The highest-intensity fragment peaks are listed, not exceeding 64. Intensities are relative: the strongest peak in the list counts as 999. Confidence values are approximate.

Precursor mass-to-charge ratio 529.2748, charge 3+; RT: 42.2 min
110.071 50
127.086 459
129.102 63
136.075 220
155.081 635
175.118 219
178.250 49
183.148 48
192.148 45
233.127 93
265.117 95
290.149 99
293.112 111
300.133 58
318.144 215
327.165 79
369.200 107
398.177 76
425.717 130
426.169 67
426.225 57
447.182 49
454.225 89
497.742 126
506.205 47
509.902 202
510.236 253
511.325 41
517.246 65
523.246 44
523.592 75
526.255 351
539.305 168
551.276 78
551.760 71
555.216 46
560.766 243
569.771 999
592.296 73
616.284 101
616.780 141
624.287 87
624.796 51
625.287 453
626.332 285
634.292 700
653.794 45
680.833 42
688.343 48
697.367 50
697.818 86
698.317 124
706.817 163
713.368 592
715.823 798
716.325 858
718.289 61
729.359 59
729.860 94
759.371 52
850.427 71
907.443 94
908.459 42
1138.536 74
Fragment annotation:
175.118 y1
551.276 y5
759.371 y7
624.287 y12(2+)
680.833 y13(2+)
454.225 y13(3+)
729.359 y14(2+)
592.296 y12-64(2+)
523.592 precursor-17(3+)
110.071 imm(H)
729.860 y14(2+) M+1
Putative IDs:
- KPIGGNIM(ox)AHSSTTR: probable, 90%
Modified residues: oxidation on M8
Formula: C65H112N22O22S
Precursor mass error: -1.0 ppm
Share of listed intensity explained: 8%
Cleavages seen: 6 of 14
Observed mass: 1584.803 Da
Further peaks fit a co-eluting peptide: GPYESGSGHSSGLGHR/3 at m/z 528.91, with b2 155.081, b3 318.144, y3 369.200, b4 447.182, y5 539.305, y6 626.332, y7 713.368, y8 850.427, y9 907.443, y12 1138.536

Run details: Sample details: organism: Saccharomyces cerevisiae. Digestion enzyme: trypsin. Fragmentation used: HCD.